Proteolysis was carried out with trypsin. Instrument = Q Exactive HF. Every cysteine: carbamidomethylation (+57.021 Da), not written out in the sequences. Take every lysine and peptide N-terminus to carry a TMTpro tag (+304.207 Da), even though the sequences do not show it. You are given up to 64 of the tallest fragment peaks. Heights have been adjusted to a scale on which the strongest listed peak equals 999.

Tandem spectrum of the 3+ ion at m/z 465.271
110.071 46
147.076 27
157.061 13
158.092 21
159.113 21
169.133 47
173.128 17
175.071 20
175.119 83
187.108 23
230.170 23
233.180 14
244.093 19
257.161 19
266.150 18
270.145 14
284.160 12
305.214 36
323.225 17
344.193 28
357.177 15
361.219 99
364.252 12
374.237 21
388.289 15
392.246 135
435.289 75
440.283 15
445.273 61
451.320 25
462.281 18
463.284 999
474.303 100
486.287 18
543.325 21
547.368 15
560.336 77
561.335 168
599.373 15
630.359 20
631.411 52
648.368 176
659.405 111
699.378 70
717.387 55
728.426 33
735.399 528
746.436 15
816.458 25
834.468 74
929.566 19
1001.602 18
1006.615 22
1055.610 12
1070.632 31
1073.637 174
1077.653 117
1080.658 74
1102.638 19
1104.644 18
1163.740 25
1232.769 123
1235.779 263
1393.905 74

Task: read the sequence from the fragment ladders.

A precursor at m/z 465.271 with charge 3+ means a neutral mass of 1392.791 Da.

The y-ion series, read from the C-terminus, with a start of 19.018 (water plus a proton):
y1 175.119: +156.101 = R
y3 361.219: +186.100 = possibly S + V
y4 474.303: +113.084 = L/I
y5 561.335: +87.032 = S
y6 648.368: +87.033 = S
y7 735.399: +87.031 = S
y8 834.468: +99.069 = V
Difference between MH+ and the last y ion: 559.33 = residues left unassigned

b ladder (N-terminus first), start = proton (1.007):
b1 392.246: +391.239 = S with the terminal +304.21
b2 463.284: +71.038 = A
b3 560.336: +97.052 = P
b4 659.405: +99.069 = V
b5 746.436: +87.031 = S

From these steps alone: SAPVSSSL[gap 186.100]R. L = Leu or Ile.

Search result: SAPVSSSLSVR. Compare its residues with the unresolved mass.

SV weighs 186.100, for the gap of 186.100.
Total: 1392.790 Da calculated, 1392.791 Da from the precursor.

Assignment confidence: confident
Assignments: 147.076: internal SS-CO | 157.061: internal SS-H2O | 158.092: y1-NH3 | 159.113: internal VS-CO | 175.071: internal SS | 175.119: y1 | 187.108: internal VS | 257.161: y2-NH3 | 266.150: internal PVS-H2O | 284.160: internal PVS | 305.214: cleaved tag | 344.193: y3-NH3 | 361.219: y3 | 364.252: a1 | 392.246: b1 | 435.289: a2 | 445.273: b2-H2O | 463.284: b2 | 474.303: y4 | 543.325: y5-H2O | 560.336: b3 | 561.335: y5 | 630.359: y6-H2O | 631.411: a4 | 648.368: y6 | 659.405: b4 | 717.387: y7-H2O | 728.426: b5-H2O | 735.399: y7 | 746.436: b5 | 816.458: y8-H2O | 834.468: y8